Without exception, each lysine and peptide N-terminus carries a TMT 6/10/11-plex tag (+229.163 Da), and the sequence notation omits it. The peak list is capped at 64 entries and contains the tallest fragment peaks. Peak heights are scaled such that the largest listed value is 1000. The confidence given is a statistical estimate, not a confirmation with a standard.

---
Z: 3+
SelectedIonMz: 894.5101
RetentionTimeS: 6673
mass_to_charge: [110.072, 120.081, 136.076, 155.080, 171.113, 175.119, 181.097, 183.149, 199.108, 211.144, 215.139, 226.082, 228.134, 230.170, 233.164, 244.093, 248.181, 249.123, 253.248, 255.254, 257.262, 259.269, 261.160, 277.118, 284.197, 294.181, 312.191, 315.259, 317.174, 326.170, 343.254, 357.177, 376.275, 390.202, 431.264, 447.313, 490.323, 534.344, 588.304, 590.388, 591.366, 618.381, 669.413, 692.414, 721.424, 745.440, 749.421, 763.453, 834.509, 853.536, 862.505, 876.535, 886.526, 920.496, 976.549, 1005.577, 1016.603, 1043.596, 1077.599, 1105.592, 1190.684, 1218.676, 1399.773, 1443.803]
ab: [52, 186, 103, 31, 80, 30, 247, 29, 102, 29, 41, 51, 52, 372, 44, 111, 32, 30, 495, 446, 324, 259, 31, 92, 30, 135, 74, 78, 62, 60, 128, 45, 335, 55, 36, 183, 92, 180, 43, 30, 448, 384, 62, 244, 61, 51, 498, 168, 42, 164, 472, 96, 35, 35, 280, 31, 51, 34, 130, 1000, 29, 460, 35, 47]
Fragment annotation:
  376.28 y1
  447.31 y2
  534.34 y3
  591.37 y4
  692.41 y5
  763.45 y6
  876.54 y7
  1005.58 y8
  343.25 b1
  490.32 b2
  618.38 b3
  749.42 b4
  862.51 b5
  976.55 b6
  1105.59 b7
  1218.68 b8
  745.44 y6-H2O
  315.26 a1
  590.39 a3
  721.42 a4
  834.51 a5
  1077.60 a7
  1190.68 a8
  171.11 internal PT-CO
  181.10 internal PT-H2O
  183.15 internal LP-CO
  199.11 internal PT
  211.14 internal LP
  215.14 internal TI
  226.08 internal NE-H2O
  228.13 internal IN
  233.16 internal IF-CO
  244.09 internal NE
  249.12 internal FE-CO
  261.16 internal IF
  277.12 internal FE
  294.18 internal LPT-H2O
  312.19 internal LPT
  357.18 internal INE
  390.20 internal IFE
  588.30 internal PTIFE
  120.08 Imm-F
  230.17 intact tag
Putative IDs:
1) LFQMINELPTIFELATGSAK (99%)
Chemical formula: C118[13C]8H203N25[15N]2O34S
Explained intensity: 75%
Source protein: PHD finger protein ALFIN-LIKE (KIW84_040032, A0A9D4X537)
Position in protein: 123-142
Protein's organism: Pisum sativum

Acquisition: Taxonomy: Lathyrus oleraceus subsp. oleraceus. Sample details: material: seed protein isolate. Digest: trypsin. The measurements were made on Q Exactive.